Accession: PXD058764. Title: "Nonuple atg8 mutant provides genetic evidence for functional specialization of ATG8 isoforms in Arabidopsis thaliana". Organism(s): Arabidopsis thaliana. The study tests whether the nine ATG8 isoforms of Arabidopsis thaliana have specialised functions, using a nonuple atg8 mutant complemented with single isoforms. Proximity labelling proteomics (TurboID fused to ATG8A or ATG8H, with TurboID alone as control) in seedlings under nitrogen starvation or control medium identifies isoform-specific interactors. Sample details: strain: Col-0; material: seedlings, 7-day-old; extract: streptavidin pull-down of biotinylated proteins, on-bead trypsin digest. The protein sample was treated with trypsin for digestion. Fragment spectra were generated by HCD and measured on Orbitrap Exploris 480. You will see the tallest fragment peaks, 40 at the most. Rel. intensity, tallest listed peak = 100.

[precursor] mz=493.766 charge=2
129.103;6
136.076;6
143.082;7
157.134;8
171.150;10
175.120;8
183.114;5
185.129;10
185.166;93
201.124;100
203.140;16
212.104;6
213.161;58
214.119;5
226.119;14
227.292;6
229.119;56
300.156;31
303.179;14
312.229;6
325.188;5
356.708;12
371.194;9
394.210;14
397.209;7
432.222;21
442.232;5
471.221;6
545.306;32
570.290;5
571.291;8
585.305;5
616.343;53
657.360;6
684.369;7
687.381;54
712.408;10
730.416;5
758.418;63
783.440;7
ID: DLAAAIEAGR
Est. probability: 99%
Elemental formula: C41H71N13O15
Share of listed intensity explained: 60%
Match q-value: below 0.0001
Precursor neutral mass: 985.517 Da
Marked peaks: 175.120 [y1]; 303.179 [y3]; 432.222 [y4]; 545.306 [y5]; 616.343 [y6]; 687.381 [y7]; 758.418 [y8]; 229.119 [b2]; 300.156 [b3]; 371.194 [b4]; 442.232 [b5]; 201.124 [a2]; 143.082 [internal AA]; 157.134 [internal LA-CO]; 185.129 [internal LA]; 214.119 [internal AAA]